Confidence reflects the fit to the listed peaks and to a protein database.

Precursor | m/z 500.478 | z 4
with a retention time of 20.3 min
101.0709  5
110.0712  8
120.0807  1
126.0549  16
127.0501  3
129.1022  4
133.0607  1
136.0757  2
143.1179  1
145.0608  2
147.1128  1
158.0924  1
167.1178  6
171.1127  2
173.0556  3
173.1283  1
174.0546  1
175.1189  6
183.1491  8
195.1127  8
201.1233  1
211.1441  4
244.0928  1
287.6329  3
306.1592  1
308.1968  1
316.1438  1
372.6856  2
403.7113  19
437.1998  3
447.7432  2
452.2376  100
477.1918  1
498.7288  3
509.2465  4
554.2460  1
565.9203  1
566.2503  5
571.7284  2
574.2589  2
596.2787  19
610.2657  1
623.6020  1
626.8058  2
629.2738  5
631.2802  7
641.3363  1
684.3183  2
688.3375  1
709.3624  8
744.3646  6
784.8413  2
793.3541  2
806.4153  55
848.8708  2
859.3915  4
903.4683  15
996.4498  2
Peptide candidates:
  IGDQW[Dioxidation]DKQHDLGHMMR, probability 90%
Modifications: dioxidation on W5
Bonds covered: 13 of 15
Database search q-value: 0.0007
Protein: Fibronectin (Fn1, P11276)
Position in protein: 480-495
Residues whose order the peaks leave open: D3-Q4, K7-Q8
Peak labels:
| m/z | ion |
|---|---|
| 175.12 | y(1)+ |
| 306.16 | y(2)+ |
| 437.20 | y(3)+ |
| 574.26 | y(4)+ |
| 287.63 | y(4)++ |
| 631.28 | y(5)+ |
| 316.14 | y(5)++ |
| 744.36 | y(6)+ |
| 372.69 | y(6)++ |
| 859.39 | y(7)+ |
| 996.45 | y(8)+ |
| 498.73 | y(8)++ |
| 626.81 | y(10)++ |
| 684.32 | y(11)++ |
| 793.35 | y(12)++ |
| 610.27 | y(14)+++ |
| 629.27 | y(15)+++ |
| 171.11 | b(2)+ |
| 158.09 | y(1)-NH3+ |
| 554.25 | y(9)-NH3++ |
| 784.84 | y(12)-NH3++ |
| 848.87 | y(13)-NH3++ |
| 143.12 | a(2)+ |
| 101.07 | imm(Q) |
| 110.07 | imm(H) |

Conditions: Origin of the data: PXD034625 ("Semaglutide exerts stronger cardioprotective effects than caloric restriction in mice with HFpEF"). Sampled organism(s): Mus musculus. Proteins from plasma digested with trypsin, peptides fractionated offline (Dionex Ultimate 3000), separated by Easy-nLC 1200 and measured on Orbitrap Exploris 480 or Q Exactive HF; DDA library runs, DIA for samples. Sample details: material: blood plasma. Proteolytic enzyme: trypsin. The fragments were produced by HCD.